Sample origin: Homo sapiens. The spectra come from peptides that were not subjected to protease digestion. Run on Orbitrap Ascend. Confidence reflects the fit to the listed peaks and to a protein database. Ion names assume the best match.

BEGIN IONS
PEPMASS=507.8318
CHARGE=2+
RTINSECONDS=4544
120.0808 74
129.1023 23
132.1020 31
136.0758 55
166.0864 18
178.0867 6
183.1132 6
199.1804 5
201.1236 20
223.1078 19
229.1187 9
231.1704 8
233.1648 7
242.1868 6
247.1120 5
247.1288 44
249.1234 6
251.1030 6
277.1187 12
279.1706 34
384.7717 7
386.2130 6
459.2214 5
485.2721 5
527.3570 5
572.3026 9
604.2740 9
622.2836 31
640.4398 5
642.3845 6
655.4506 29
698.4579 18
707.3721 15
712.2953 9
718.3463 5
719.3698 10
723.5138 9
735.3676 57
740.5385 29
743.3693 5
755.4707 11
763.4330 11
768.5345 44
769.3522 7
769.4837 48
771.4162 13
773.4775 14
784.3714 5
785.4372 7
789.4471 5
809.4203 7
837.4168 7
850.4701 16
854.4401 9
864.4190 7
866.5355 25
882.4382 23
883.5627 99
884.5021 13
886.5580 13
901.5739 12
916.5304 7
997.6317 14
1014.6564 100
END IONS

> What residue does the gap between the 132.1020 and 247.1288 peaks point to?
The step is 115.0268; aspartate (D) has residue mass 115.0269 and matches it.

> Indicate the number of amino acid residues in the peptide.
It contains 9 residues.

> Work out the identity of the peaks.
y1 (132.1020), y2 (247.1288), y7 (773.4775), y8 (886.5580), b2 (242.1868), b6 (655.4506), b7 (768.5345), b7++ (384.7717), b8 (883.5627), y2-H2O (229.1187), y7-H2O (755.4707), b8-NH3 (866.5355), a7 (740.5385), precursor (1014.6564)

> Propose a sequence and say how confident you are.
- KLKTALLDI (prob. 0.99)
Probable co-eluting peptide: VM[Oxidation]APRTVLL, charge 2, m/z 508.30; its peaks: b2 (247.1120), y6 (698.4579), b7 (771.4162), b8 (884.5021), y8 (916.5304)